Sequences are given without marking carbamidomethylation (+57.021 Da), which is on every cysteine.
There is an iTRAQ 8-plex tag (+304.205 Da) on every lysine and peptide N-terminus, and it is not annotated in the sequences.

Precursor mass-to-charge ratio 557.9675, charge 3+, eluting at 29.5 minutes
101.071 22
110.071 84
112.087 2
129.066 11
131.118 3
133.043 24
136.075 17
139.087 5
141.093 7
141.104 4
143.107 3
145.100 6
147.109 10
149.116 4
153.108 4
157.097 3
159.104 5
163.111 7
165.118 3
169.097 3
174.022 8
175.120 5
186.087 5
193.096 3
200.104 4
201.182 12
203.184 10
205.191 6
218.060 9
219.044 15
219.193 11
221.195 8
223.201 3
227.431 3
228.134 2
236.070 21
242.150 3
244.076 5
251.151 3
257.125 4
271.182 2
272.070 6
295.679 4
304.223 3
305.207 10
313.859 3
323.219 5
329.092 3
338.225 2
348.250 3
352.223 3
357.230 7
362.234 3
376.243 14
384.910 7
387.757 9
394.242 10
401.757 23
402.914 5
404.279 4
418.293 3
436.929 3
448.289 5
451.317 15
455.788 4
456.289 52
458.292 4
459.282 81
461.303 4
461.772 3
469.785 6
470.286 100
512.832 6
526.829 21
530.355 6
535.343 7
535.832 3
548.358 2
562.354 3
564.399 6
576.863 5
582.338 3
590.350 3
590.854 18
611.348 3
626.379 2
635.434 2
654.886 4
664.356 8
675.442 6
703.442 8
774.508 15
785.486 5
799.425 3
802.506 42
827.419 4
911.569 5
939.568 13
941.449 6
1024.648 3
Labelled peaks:
101.071: imm Q
110.071: imm H
112.087: imm R-NH3
133.043: imm C(cam)
218.060: y2-H2O
236.070: y2
257.125: internal-QAG
295.679: b2^2
352.223: b3^2
401.757: b4^2
461.772: b5-NH3^2
470.286: b5^2
526.829: b6^2
562.354: a2
582.338: b7-NH3^2
590.350: b2
590.854: b7^2
626.379: b8^2
654.886: b9^2
675.442: a3
703.442: b3
774.508: a4
785.486: b4-NH3
802.506: b4
911.569: a5
939.568: b5
Top hit: REIVHIQAGQCG
Assignment confidence: 50%
Runners-up: REIVHLQAGQCG, probability 50%
The I/L forms fit the peaks equally well.
Neutral mass: 1670.881 Da

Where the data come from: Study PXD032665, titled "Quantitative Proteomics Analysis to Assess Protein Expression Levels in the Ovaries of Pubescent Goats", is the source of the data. The biological source of the sample is Capra hircus. Sample details: strain: Anhui white goat; material: ovary; itraq mix: prepubertal and pubertal ovaries. Enzyme used for proteolysis: trypsin. Instrument for these spectra: Q Exactive HF.